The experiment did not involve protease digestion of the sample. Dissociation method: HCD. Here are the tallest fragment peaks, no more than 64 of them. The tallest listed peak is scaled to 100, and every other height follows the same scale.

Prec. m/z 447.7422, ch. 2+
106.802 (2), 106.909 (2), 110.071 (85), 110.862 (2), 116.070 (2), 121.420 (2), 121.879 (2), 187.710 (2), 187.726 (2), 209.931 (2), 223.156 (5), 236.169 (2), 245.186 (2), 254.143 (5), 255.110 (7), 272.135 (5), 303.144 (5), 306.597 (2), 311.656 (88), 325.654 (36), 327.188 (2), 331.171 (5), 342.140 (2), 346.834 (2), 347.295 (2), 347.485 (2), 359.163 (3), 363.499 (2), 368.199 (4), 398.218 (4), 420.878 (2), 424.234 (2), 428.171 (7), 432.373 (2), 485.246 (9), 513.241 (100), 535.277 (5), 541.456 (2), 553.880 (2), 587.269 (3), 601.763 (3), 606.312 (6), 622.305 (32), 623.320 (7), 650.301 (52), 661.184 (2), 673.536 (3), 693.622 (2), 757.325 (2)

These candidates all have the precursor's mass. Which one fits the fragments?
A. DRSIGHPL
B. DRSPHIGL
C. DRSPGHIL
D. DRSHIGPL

DRSPGHIL, candidate C. Looking at matched b and y ions, we get 2 for A, 2 for B, 6 for C and 2 for D.

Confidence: 0.85
What each peak is: 513.241 (b5) | 110.071 (immonium H) | 650.301 (b6) | 325.654 (b6 2+) | 622.305 (a6) | 485.246 (a5) | 255.110 (b2-NH3) | 272.135 (b2) | 331.171 (a3) | 398.218 (internal-RSPG) | 359.163 (b3) | 342.140 (b3-NH3) | 245.186 (y2)